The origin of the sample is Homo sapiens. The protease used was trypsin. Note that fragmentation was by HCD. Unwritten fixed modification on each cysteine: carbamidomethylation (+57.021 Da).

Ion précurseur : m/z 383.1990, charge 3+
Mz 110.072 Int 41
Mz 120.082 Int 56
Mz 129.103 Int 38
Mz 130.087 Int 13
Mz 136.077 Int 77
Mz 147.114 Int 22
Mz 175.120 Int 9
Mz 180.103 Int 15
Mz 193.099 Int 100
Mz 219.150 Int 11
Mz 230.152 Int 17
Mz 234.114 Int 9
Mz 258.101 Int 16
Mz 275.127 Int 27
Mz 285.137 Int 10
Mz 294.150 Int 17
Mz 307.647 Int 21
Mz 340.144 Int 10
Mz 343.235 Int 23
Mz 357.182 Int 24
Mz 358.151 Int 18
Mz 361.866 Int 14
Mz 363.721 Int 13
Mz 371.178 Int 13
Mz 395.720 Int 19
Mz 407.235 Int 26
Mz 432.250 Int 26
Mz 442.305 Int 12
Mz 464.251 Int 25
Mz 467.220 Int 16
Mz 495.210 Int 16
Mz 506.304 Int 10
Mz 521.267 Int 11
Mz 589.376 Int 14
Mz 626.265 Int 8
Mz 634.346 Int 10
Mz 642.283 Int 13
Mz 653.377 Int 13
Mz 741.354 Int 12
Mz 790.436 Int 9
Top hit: GYHHFVLM(+15.99)K
Confidence in the match: high, 99%
Lower-ranked matches: none in contention
Mods: oxidation on M8 | Chemical formula: C54H78N14O12S | Bonds covered: 7 of 8 | Measured neutral mass: 1146.575 Da | Order not shown by the fragments: G1-Y2
Labelled peaks: a2 (193.099), imm. Y (136.077), imm. F (120.082), imm. H (110.072), y1-H2O (129.103), internal HH (275.127), y3 (407.235), y7-CH4SO^2 (432.250), y7^2 (464.251), y3-CH4SO (343.235), y1 (147.114), y6^2 (395.720), b3 (358.151), y2 (294.150), y2-CH4SO (230.152), a4 (467.220), b4 (495.210), p-CH4SO^3 (361.866), y5-CH4SO (589.376), y1-NH3 (130.087), y5 (653.377), y6-CH4SO^2 (363.721), b5 (642.283), b6^2 (371.178), y4-CH4SO (442.305), b6 (741.354), internal HHFV (521.267), internal HF (285.137), y4 (506.304), b3-H2O (340.144), y6 (790.436)